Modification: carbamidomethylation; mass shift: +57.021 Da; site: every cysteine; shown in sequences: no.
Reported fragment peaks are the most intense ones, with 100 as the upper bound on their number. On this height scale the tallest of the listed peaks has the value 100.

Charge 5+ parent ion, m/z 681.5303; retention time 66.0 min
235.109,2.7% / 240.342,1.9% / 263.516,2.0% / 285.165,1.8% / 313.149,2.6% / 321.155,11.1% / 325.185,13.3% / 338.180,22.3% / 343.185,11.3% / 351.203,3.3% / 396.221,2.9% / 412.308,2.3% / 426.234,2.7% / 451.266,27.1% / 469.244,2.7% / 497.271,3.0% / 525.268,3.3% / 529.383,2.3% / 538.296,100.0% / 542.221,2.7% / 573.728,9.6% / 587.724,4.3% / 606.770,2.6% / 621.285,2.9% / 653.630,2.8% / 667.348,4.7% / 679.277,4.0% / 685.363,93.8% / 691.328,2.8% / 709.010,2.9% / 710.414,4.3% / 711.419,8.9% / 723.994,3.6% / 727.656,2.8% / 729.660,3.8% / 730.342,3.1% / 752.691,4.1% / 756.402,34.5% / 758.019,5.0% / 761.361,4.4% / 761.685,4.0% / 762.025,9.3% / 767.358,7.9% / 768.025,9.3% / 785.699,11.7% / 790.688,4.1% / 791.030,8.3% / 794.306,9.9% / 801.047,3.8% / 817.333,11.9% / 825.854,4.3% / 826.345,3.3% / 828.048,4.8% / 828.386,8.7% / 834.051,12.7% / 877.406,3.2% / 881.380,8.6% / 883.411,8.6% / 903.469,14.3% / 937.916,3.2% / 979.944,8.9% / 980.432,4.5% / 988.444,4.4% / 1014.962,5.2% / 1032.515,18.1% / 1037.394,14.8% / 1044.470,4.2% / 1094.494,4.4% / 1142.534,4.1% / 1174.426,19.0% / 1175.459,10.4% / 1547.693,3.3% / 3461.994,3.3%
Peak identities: 338.180: y2 | 451.266: y3 | 538.296: y4 | 685.363: y5 | 343.185: y5^2 | 756.402: y6 | 903.469: y7 | 1032.515: y8 | 542.221: b5 | 679.277: b6 | 794.306: b7 | 1037.394: b9 | 587.724: b10^2 | 817.333: b14^2 | 881.380: b15^2 | 937.916: b16^2 | 988.444: b17^2 | 729.660: b19^3 | 767.358: b20^3 | 791.030: b21^3 | 834.051: b22^3 | 321.155: y2-NH3 | 667.348: y5-H2O | 235.109: internal FS | 313.149: internal TPN | 325.185: internal PNL | 396.221: internal PNLA | 426.234: internal ITPN | 525.268: internal PNLAE
Best candidate: TDTSHHDQDHPTFNKITPNLAEFAFSLYR picked at isotope +1
How sure: 0.90
Modifications: none
Molecular formula: C152H220N42O48
Share of listed intensity explained: 68%
Backbone bonds with an ion: 18 of 28
Protein: Alpha-1-antitrypsin (SERPINA1, P01009)
Location: 35-63
Order not shown by the fragments: T1-H5, Q8-D9, P11-N14, P18-N19, Y28-R29

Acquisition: Origin (species): Homo sapiens. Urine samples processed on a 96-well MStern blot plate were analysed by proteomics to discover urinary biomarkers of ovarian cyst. The sample: material: urine; method: MStern blot, Q Exactive, 75 min gradient, DDA. Peptides were generated by digestion with trypsin. Fragmentation: HCD.